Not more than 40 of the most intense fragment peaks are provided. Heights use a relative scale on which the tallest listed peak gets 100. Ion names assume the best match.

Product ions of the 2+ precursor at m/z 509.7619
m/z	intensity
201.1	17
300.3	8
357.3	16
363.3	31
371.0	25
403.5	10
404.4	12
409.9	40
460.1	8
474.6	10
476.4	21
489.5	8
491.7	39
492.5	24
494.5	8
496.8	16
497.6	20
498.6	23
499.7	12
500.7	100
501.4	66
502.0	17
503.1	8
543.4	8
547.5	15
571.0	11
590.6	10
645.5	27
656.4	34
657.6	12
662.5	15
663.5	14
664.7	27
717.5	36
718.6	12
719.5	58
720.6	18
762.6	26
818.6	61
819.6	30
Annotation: [(201.1, "b2"), (300.3, "b3"), (357.3, "b4"), (363.3, "y3"), (409.9, "y8++"), (474.6, "y9++"), (476.4, "y4"), (500.7, "precursor-H2O++"), (543.4, "b6"), (547.5, "y5"), (645.5, "y6-NH3"), (656.4, "b7"), (657.6, "b7 13C"), (662.5, "y6"), (719.5, "y7"), (720.6, "y7 13C"), (818.6, "y8"), (819.6, "y8 13C")]
Ranked matches:
  AEVGDAISTR 0.99
Formula: C41H71N13O17 | Calculated mass: 1017.5091 Da | Precursor mass error: +0.2 ppm | Explained intensity: 55% | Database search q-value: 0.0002 | Order taken from the database: S8-R10

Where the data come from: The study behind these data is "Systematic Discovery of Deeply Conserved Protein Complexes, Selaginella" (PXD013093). The origin of the sample is Selaginella moellendorffii. Sample details: run type: fraction series; material: green tissue; extract: native protein extract, size exclusion chromatography; fraction: SEC fraction 06. enzyme=trypsin. Which instrument? Orbitrap Fusion Lumos. Expect fragment mass errors of up to 0.5 m/z.